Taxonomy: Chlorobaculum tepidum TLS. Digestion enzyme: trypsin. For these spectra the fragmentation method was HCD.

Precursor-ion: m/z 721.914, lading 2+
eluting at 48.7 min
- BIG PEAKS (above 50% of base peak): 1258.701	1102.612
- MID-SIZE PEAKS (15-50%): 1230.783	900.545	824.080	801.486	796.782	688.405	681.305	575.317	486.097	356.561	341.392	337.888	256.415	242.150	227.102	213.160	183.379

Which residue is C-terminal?
Arginine, symbol R.

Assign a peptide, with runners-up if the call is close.
ALGVSDVLLLTGER
Conf.: 99%

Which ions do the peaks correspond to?
213.160 internal-VL; 242.150 b3; 575.317 y5; 688.405 y6; 801.486 y7; 900.545 y8; 1102.612 y10; 1258.701 y12

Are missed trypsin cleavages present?
The peptide contains none.

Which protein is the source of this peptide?
ThiH protein (thiH, Q8KEJ2), residues 94 to 107.

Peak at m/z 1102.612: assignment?
mz=1102.612; ion=y10; description=the last 10 residues (SDVLLLTGER), charge 1+

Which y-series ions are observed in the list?
y5, y6, y7, y8, y10 and y12.